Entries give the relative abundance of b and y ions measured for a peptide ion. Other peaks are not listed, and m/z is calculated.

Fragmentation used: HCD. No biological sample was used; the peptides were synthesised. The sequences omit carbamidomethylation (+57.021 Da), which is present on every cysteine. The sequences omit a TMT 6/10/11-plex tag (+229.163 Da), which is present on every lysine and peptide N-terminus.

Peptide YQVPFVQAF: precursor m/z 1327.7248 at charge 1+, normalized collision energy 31
<pre>
1. 166.086=1.0 [y1]
2. 365.182=2.0 [y3]
3. 393.234=16.0 [b1]
4. 521.292=100.0 [b2]
5. 620.361=92.0 [b3]
6. 708.372=11.0 [y6]
7. 717.413=5.0 [b4]
8. 807.440=2.0 [y7]
9. 864.482=29.0 [b5]
10. 963.550=24.0 [b6]
11. 1091.609=16.0 [b7]
12. 1162.646=7.0 [b8]
</pre>

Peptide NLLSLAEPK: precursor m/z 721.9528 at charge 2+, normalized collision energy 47
<pre>
1. 344.213=100.0 [b1]
2. 376.276=18.0 [y1]
3. 457.297=41.0 [b2]
4. 473.328=62.0 [y2]
5. 570.381=21.0 [b3]
6. 602.371=3.0 [y3]
7. 657.413=22.0 [b4]
8. 673.408=3.0 [y4]
9. 770.497=7.0 [b5]
10. 786.492=1.0 [y5]
11. 841.534=6.0 [b6]
12. 873.524=2.0 [y6]
13. 970.577=2.0 [b7]
</pre>

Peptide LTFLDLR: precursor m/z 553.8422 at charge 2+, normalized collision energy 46
<pre>
1. 175.119=51.0 [y1]
2. 288.203=100.0 [y2]
3. 343.254=18.0 [b1]
4. 403.230=1.0 [y3]
5. 444.302=21.0 [b2]
6. 591.370=18.0 [b3]
7. 663.382=2.0 [y5]
8. 704.454=5.0 [b4]
9. 764.430=3.0 [y6]
10. 819.481=13.0 [b5]
</pre>

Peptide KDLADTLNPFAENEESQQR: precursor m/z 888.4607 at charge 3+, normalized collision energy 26
<pre>
1. 175.119=7.0 [y1]
2. 294.218=1.0 [b1^2]
3. 303.178=3.0 [y2]
4. 351.731=30.0 [b2^2]
5. 408.273=7.0 [b3^2]
6. 431.236=3.0 [y3]
7. 443.792=8.0 [b4^2]
8. 501.305=91.0 [b5^2]
9. 518.268=15.0 [y4]
10. 551.829=62.0 [b6^2]
11. 587.428=4.0 [b1]
12. 608.371=36.0 [b7^2]
13. 647.311=13.0 [y5]
14. 665.393=100.0 [b8^2]
15. 667.802=17.0 [y11^2]
16. 702.455=8.0 [b2]
17. 713.919=10.0 [b9^2]
18. 724.824=2.0 [y12^2]
19. 776.353=8.0 [y6]
20. 787.453=6.0 [b10^2]
21. 815.539=3.0 [b3]
22. 822.972=5.0 [b11^2]
23. 886.576=4.0 [b4]
24. 887.493=2.0 [b12^2]
25. 890.396=22.0 [y7]
26. 944.514=1.0 [b13^2]
27. 1001.603=16.0 [b5]
28. 1019.439=23.0 [y8]
29. 1090.476=42.0 [y9]
30. 1102.651=9.0 [b6]
31. 1215.735=9.0 [b7]
32. 1237.544=17.0 [y10]
33. 1245.132=2.0 [b18^2]
34. 1329.778=22.0 [b8]
35. 1334.597=55.0 [y11]
36. 1448.640=13.0 [y12]
37. 1561.724=2.0 [y13]
38. 1662.772=4.0 [y14]
</pre>

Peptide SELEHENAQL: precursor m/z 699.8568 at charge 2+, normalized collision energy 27
<pre>
1. 260.160=7.0 [y2]
2. 331.198=2.0 [y3]
3. 413.219=4.0 [b5^2]
4. 445.241=3.0 [y4]
5. 446.245=1.0 [b2]
6. 477.740=10.0 [b6^2]
7. 534.762=36.0 [b7^2]
8. 559.329=3.0 [b3]
9. 570.280=71.0 [b8^2]
10. 574.283=1.0 [y5]
11. 634.309=100.0 [b9^2]
12. 688.371=9.0 [b4]
13. 711.342=4.0 [y6]
14. 825.430=10.0 [b5]
15. 954.473=9.0 [b6]
16. 1068.516=2.0 [b7]
17. 1139.553=8.0 [b8]
</pre>

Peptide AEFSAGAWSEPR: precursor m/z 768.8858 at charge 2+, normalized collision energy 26
<pre>
1. 175.119=5.0 [y1]
2. 272.172=100.0 [y2]
3. 301.207=13.0 [b1]
4. 401.214=1.0 [y3]
5. 430.250=19.0 [b2]
6. 488.246=3.0 [y4]
7. 577.318=8.0 [b3]
8. 664.350=7.0 [b4]
9. 674.326=3.0 [y5]
10. 735.387=7.0 [b5]
11. 745.363=2.0 [y6]
12. 792.409=5.0 [b6]
13. 802.384=6.0 [y7]
14. 863.446=16.0 [b7]
15. 873.421=4.0 [y8]
16. 960.453=7.0 [y9]
17. 1049.525=7.0 [b8]
18. 1107.522=11.0 [y10]
19. 1136.557=5.0 [b9]
20. 1236.564=9.0 [y11]
21. 1265.600=41.0 [b10]
22. 1362.653=2.0 [b11]
</pre>

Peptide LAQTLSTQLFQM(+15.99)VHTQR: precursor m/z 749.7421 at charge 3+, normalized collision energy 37
<pre>
1. 175.119=19.0 [y1]
2. 271.146=6.0 [y4^2]
3. 303.178=14.0 [y2]
4. 320.680=1.0 [y5^2]
5. 343.254=16.0 [b1]
6. 394.198=4.0 [y6^2]
7. 404.225=33.0 [y3]
8. 414.291=21.0 [b2]
9. 458.227=1.0 [y7^2]
10. 531.761=4.0 [y8^2]
11. 541.284=42.0 [y4]
12. 542.350=48.0 [b3]
13. 588.303=2.0 [y9^2]
14. 640.353=25.0 [y5]
15. 643.398=100.0 [b4]
16. 756.482=57.0 [b5]
17. 787.388=13.0 [y6]
18. 843.514=36.0 [b6]
19. 853.438=5.0 [y14^2]
20. 915.447=14.0 [y7]
21. 944.561=16.0 [b7]
22. 1062.515=18.0 [y8]
23. 1072.620=28.0 [b8]
24. 1175.599=6.0 [y9]
25. 1185.704=10.0 [b9]
26. 1303.658=2.0 [y10]
27. 1332.772=3.0 [b10]
28. 1404.705=1.0 [y11]
29. 1460.831=1.0 [b11]
</pre>